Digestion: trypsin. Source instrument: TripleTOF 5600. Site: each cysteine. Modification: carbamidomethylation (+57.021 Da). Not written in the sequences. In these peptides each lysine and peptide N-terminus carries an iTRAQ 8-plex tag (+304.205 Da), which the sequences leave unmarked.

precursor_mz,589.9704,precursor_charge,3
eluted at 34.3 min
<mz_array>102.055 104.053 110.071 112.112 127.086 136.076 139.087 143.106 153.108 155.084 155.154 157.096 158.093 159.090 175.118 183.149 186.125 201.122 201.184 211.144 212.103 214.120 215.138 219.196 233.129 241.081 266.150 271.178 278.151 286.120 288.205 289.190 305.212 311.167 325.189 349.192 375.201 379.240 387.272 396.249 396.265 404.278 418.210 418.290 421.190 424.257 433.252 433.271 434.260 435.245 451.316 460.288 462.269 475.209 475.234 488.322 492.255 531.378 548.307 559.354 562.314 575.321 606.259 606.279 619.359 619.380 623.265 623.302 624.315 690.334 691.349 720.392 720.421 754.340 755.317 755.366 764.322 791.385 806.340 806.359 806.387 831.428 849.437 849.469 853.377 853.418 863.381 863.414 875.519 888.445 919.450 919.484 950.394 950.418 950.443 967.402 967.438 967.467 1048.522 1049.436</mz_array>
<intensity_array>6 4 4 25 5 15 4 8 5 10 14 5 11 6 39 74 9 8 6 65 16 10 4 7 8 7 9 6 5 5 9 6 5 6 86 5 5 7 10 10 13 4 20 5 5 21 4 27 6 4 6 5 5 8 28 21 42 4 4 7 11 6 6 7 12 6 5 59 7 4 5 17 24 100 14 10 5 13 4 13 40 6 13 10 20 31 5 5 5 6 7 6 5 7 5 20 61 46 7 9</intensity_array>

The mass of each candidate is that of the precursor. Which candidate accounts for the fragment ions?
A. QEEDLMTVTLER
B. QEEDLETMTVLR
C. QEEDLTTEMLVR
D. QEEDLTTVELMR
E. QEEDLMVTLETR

B
Matched fragment ions of the b and y series: 7 for A, 13 for B, 8 for C, 7 for D and 7 for E.

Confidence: confident
Peak identities: [(102.055, "immonium E"), (104.053, "immonium M"), (158.093, "y1-NH3"), (175.118, "y1"), (271.178, "y2-NH3"), (288.205, "y2"), (305.212, "cleaved tag"), (387.272, "y3"), (433.271, "b1"), (488.322, "y4"), (562.314, "b2"), (619.359, "y5"), (691.349, "b3"), (720.421, "y6"), (806.387, "b4"), (831.428, "y7-H2O"), (849.437, "y7"), (919.484, "b5"), (1048.522, "b6")]